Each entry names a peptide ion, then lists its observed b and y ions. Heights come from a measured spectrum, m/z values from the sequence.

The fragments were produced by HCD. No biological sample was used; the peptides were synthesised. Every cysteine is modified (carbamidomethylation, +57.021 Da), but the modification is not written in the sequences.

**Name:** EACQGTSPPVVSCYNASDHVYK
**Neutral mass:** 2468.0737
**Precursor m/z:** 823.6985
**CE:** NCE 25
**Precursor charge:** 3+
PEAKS
147.113   2 "y1"
201.087   2 "b2"
310.176   5 "y2"
361.118   12 "b3"
409.245   1 "y3"
489.176   4 "b4"
546.198   3 "b5"
546.303   4 "y4"
548.757   2 "y9^2"
628.772   4 "y10^2"
647.245   2 "b6"
672.288   6 "y11^2"
721.822   5 "y12^2"
734.277   3 "b7"
748.362   4 "y6"
819.400   4 "y7"
819.883   7 "y14^2"
868.409   100 "y15^2"
911.925   36 "y16^2"
933.442   7 "y8"
962.449   15 "y17^2"
990.960   46 "y18^2"
1027.451   2 "b10"
1054.989   12 "y19^2"
1096.506   6 "y9"
1135.004   2 "y20^2"
1256.536   4 "y10"
1343.568   15 "y11"
1442.637   7 "y12"
1638.758   4 "y14"

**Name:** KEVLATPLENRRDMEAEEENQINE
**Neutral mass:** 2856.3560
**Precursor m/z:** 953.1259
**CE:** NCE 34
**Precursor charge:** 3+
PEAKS
148.060   29 "y1"
258.145   62 "b2"
262.103   100 "y2"
357.213   62 "b3"
375.187   15 "y3"
470.297   32 "b4"
541.334   15 "b5"
642.382   18 "b6"
761.920   26 "b13^2"
891.962   12 "b15^2"
938.908   26 "y15^2"
992.002   21 "b17^2"
1056.523   21 "b18^2"
1108.498   32 "y18^2"
1121.044   32 "b19^2"
1159.022   21 "y19^2"
1178.066   97 "b20^2"
1194.540   47 "y20^2"
1242.095   65 "b21^2"
1251.082   50 "y21^2"
1298.637   6 "b22^2"
1300.616   53 "y22^2"
1365.138   29 "y23^2"

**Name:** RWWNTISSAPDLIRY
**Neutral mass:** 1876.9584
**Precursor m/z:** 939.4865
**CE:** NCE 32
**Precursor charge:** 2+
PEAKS
182.081   2 "y1"
338.182   8 "y2"
343.188   6 "b2"
451.266   5 "y3"
472.741   1 "b7^2"
529.267   3 "b3"
564.350   100 "y4"
643.310   4 "b4"
714.357   1 "b12^2"
744.358   5 "b5"
776.430   7 "y6"
847.467   4 "y7"
848.950   22 "b14^2"
857.442   8 "b6"
934.499   3 "y8"
944.474   3 "b7"
1021.531   8 "y9"
1031.506   4 "b8"
1102.543   14 "b9"
1134.615   4 "y10"
1235.663   3 "y11"
1314.623   37 "b11"
1349.706   4 "y12"
1427.707   4 "b12"
1535.785   3 "y13"
1721.865   3 "y14"

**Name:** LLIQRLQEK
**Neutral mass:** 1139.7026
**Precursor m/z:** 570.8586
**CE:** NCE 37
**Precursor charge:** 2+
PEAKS
147.113   26 "y1"
227.175   49 "b2"
259.153   2 "y4^2"
276.155   11 "y2"
340.259   2 "b3"
401.233   3 "y6^2"
404.214   3 "y3"
457.775   25 "y7^2"
514.317   20 "y8^2"
517.298   6 "y4"
624.419   13 "b5"
737.503   7 "b6"
801.458   50 "y6"
865.562   13 "b7"
914.542   100 "y7"
994.604   7 "b8"
1027.626   21 "y8"

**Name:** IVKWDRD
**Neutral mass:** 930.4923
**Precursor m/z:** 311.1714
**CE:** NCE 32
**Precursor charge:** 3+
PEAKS
290.146   20 "y2"
360.177   12 "y5^2"
405.173   12 "y3"
409.711   1 "y6^2"
591.252   100 "y4"
719.347   15 "y5"

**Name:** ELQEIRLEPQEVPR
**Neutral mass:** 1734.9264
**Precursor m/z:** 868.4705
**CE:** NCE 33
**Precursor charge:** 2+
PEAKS
175.119   20 "y1"
243.134   6 "b2"
272.172   41 "y2"
371.193   13 "b3"
371.240   54 "y3"
500.235   13 "b4"
562.315   4 "y9^2"
613.319   5 "b5"
618.857   75 "y10^2"
628.341   2 "y5"
683.378   10 "y11^2"
725.394   100 "y6"
732.888   1 "b12^2"
747.407   4 "y12^2"
769.420   12 "b6"
803.949   60 "y13^2"
854.437   23 "y7"
882.504   9 "b7"
967.521   31 "y8"
1011.547   59 "b8"
1123.622   4 "y9"
1236.658   8 "b10"
1365.701   45 "b11"
1464.769   24 "b12"
1561.822   4 "b13"

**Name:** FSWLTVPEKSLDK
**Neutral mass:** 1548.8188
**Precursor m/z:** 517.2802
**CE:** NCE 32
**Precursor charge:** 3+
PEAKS
147.113   7 "y1"
235.108   17 "b2"
262.140   5 "y2"
375.224   1 "y3"
408.727   46 "y7^2"
421.187   3 "b3"
458.261   8 "y8^2"
462.256   10 "y4"
508.785   5 "y9^2"
534.271   1 "b4"
565.327   21 "y10^2"
590.351   10 "y5"
635.319   1 "b5"
658.366   10 "y11^2"
701.882   10 "y12^2"
719.393   6 "y6"
816.446   100 "y7"
915.515   14 "y8"
1016.562   31 "y9"
1129.646   10 "y10"

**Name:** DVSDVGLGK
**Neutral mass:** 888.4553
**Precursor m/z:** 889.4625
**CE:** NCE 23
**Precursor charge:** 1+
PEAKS
204.134   7 "y2"
215.103   3 "b2"
302.135   5 "b3"
317.218   29 "y3"
374.240   100 "y4"
417.162   21 "b4"
473.308   86 "y5"
516.230   18 "b5"
573.251   48 "b6"
588.335   16 "y6"
675.367   39 "y7"
686.336   70 "b7"
743.357   29 "b8"
774.436   30 "y8"

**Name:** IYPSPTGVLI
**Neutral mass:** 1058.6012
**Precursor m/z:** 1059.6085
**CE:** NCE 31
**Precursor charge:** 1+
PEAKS
245.186   5 "y2"
277.155   18 "b2"
374.207   5 "b3"
599.376   100 "y6"
686.408   9 "y7"
716.361   5 "b7"
783.461   92 "y8"
815.430   33 "b8"
928.514   12 "b9"
946.524   19 "y9"

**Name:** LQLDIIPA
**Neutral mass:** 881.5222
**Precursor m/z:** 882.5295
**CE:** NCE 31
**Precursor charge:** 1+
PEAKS
187.108   19 "y2"
242.150   79 "b2"
300.192   8 "y3"
355.234   39 "b3"
470.261   100 "b4"
583.345   80 "b5"
696.429   11 "b6"

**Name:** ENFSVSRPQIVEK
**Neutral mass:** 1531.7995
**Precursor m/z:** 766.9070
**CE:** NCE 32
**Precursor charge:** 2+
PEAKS
147.113   72 "y1"
244.093   100 "b2"
276.155   83 "y2"
375.224   62 "y3"
391.161   26 "b3"
478.193   9 "b4"
488.308   18 "y4"
523.257   18 "b9^2"
528.314   2 "y9^2"
571.830   11 "y10^2"
579.799   17 "b10^2"
629.333   6 "b11^2"
645.364   39 "y11^2"
693.854   9 "b12^2"
702.386   39 "y12^2"
713.419   35 "y6"
820.395   43 "b7"
869.520   17 "y7"
917.448   2 "b8"
956.552   86 "y8"
1045.506   40 "b9"
1055.621   41 "y9"
1142.653   85 "y10"
1158.590   57 "b10"
1257.659   80 "b11"
1289.721   44 "y11"
1386.701   54 "b12"